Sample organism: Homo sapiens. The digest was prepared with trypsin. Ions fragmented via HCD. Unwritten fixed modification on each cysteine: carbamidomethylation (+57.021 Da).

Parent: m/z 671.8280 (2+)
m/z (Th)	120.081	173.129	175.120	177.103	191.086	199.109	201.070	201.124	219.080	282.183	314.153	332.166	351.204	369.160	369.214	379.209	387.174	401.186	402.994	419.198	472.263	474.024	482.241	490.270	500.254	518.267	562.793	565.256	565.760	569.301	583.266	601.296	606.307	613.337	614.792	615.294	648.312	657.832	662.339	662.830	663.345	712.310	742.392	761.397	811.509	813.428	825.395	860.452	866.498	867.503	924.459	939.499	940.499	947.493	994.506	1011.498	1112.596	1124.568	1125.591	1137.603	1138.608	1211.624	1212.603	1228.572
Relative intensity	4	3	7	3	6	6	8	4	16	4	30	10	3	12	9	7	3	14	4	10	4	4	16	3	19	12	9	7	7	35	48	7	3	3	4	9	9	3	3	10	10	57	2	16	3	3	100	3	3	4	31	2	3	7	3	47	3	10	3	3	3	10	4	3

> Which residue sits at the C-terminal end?
Arginine (R).

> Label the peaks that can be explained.
175.12 is y1, 379.21 is y3, 583.27 is y5, 712.31 is y6, 825.40 is y7, 924.46 is y8, 1011.50 is y9, 1124.57 is y10, 562.79 is y10^2, 1211.62 is y11, 606.31 is y11^2, 219.08 is b2, 332.17 is b3, 419.20 is b4, 518.27 is b5, 648.31 is y6-64, 761.40 is y7-64, 947.49 is y9-64, 201.07 is b2-18, 314.15 is b3-18, 401.19 is b4-18, 500.25 is b5-18, 613.34 is b6-18, 742.39 is b7-18, 191.09 is a2, 490.27 is a5, 662.83 is p-18^2, 173.13 is int. SL-28, 201.12 is int. SL, 120.08 is immonium F

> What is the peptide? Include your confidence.
MSLSVLEGM(+15.99)GFR
Estimated confidence: 99%
Could also be: -

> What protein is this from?
Trafficking protein particle complex subunit 6A (TRAPPC6A, O75865), residues 32 to 43.

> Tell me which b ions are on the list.
b2, b3, b4 and b5.

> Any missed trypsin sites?
No.